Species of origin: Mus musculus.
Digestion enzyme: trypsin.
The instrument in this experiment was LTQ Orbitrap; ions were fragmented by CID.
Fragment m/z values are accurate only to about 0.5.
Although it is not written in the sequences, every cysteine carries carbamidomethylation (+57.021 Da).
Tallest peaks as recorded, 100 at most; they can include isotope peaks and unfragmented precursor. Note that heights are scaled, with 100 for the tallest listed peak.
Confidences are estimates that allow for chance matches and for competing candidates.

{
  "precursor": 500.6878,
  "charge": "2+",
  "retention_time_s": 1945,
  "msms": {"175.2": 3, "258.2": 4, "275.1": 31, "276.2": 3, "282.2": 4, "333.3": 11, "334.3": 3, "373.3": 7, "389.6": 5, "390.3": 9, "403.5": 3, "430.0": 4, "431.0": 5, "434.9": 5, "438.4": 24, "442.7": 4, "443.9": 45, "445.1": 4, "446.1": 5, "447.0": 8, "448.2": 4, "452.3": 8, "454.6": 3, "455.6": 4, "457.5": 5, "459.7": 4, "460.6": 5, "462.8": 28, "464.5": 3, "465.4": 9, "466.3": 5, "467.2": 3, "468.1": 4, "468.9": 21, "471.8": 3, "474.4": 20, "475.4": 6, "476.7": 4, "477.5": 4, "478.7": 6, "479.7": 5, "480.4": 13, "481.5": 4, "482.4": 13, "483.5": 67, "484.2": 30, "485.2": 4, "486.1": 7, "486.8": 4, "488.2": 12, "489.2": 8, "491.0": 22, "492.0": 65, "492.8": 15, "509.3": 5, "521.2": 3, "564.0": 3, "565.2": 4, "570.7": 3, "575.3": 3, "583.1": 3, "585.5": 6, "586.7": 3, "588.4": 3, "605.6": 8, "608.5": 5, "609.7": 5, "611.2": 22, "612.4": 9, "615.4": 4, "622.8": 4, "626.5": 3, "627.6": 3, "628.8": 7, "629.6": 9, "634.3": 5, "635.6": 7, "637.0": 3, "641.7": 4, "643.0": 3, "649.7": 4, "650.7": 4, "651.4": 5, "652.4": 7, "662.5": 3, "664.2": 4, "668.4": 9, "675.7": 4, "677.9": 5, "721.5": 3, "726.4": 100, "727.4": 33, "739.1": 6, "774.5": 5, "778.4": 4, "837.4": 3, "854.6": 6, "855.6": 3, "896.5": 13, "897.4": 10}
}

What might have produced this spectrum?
{"NCDMM[+15.9949]WK": "probable"}

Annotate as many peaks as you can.
y2+ (333.3), y3+ (480.4), y5+ (726.4), y6++ (443.9), b2+ (275.1), b3+ (390.3), b4+ (521.2), b5+ (668.4), b2-NH3+ (258.2), b6-NH3+ (837.4), p-H2O++ (492.0), y3+ iso1 (481.5), y5+ iso1 (727.4)

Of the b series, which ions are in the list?
b2, b3, b4 and b5.

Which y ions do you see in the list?
y2, y3, y5 and y6.

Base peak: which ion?
The annotation at m/z 726.4 is y5+, which stands for the last 5 residues (DMMWK), charge 1+.

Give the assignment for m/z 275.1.
The identity of the m/z 275.1 peak is b2+: the first 2 residues (NC), charge 1+.